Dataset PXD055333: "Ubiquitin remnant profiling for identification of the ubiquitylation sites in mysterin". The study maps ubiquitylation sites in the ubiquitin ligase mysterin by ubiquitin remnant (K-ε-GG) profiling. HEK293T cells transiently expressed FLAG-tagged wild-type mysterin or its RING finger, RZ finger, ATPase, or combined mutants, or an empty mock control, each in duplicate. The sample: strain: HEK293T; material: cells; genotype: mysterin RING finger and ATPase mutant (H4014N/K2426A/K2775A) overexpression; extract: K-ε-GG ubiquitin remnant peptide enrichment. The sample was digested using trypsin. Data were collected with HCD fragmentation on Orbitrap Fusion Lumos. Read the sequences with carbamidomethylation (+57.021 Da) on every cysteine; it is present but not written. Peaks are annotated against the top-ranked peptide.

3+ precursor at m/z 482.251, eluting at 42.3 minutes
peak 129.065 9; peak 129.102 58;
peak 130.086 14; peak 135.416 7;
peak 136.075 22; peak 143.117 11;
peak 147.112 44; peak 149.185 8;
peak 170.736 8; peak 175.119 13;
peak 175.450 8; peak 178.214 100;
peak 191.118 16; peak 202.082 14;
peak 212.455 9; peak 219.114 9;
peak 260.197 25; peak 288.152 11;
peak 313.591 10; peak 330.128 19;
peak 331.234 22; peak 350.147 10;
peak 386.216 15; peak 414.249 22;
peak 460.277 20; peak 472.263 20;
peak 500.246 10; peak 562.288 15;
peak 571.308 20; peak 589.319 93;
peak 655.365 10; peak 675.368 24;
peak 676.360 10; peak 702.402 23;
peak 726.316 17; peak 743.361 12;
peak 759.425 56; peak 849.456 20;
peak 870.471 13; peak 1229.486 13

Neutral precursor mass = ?
The expression (m/z − 1.00728) × 3 evaluates to 1443.731 Da.

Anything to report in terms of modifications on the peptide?
Affirmative: a diglycine remnant of ubiquitin on K3.

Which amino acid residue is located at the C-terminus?
K (lysine).

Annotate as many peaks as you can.
147.11 [y1 +K] | 260.20 [y2 +L] | 331.23 [y3 +A] | 460.28 [y4 +E] | 589.32 [y5 +E] | 702.40 [y6 +I] | 759.43 [y7 +G] | 202.08 [b2 +NS] | 129.10 [y1-H2O] | 130.09 [y1-NH3] | 571.31 [y5-H2O] | 726.32 [b6-NH3] | 330.13 [int. EEA]

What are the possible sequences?
NSK(+114.04)NQGIEEALK (0.99)

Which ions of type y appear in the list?
y1, y2, y3, y4, y5, y6 and y7.

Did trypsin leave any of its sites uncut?
Missed sites: 0.